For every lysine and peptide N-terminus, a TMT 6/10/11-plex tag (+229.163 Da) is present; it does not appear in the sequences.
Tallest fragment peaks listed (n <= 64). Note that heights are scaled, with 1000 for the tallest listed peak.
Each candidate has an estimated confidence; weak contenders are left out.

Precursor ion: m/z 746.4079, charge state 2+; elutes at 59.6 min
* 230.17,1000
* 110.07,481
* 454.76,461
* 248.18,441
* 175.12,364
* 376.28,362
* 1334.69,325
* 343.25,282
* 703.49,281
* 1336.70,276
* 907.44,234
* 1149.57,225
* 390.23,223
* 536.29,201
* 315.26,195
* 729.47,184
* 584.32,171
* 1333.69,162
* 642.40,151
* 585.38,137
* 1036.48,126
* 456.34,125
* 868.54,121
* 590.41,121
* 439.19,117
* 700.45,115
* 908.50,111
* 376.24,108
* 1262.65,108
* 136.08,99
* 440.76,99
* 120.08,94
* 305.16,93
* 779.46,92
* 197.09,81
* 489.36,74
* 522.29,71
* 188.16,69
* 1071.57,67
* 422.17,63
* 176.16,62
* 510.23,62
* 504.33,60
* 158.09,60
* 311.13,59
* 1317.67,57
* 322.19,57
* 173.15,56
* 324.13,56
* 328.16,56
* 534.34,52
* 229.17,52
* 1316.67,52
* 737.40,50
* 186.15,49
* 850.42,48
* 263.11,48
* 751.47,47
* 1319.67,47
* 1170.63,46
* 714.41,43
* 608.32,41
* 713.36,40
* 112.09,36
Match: LLEGHEYVFR
Certainty: 0.99
Could also be: -
PTMs: only the fixed ones | Formula: C67[13C]4H107N16[15N]O18 | Calculated monoisotopic mass: 1490.8085 Da | Precursor error: -4.8 ppm | Intensity explained: 58% | From protein: Titin (TTN, A0A5F5PKC5) | Location: 17171-17180 | Organism: Equus caballus | Neutral mass: 1490.801 Da | Residues whose order the peaks leave open: none
Assignments: 110.07 = imm H; 112.09 = imm R-NH3; 120.08 = imm F; 136.08 = imm Y; 158.09 = y1-NH3; 175.12 = y1; 230.17 = whole tag; 305.16 = y2-NH3; 315.26 = a1; 322.19 = y2; 324.13 = EGH internal; 343.25 = b1; 390.23 = b5(2+); 454.76 = b6(2+); 456.34 = b2; 510.23 = y8-NH3(2+); 536.29 = b7(2+); 584.32 = y4; 585.38 = b3; 642.40 = b4; 713.36 = y5; 737.40 = precursor-H2O(2+); 751.47 = a5; 779.46 = b5; 850.42 = y6; 907.44 = y7; 908.50 = b6; 1036.48 = y8; 1071.57 = b7; 1149.57 = y9; 1170.63 = b8

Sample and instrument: In terms of species, the sample is from Equus caballus. Conditions of this sample: strain: Warmblood; material: gluteus medius muscle; mixed groups: myofibrillar myopathy and control horses in one TMT10 set; extract: RIPA buffer protein extract, tryptic peptides. enzyme=trypsin. Note that the instrument was Q Exactive HF.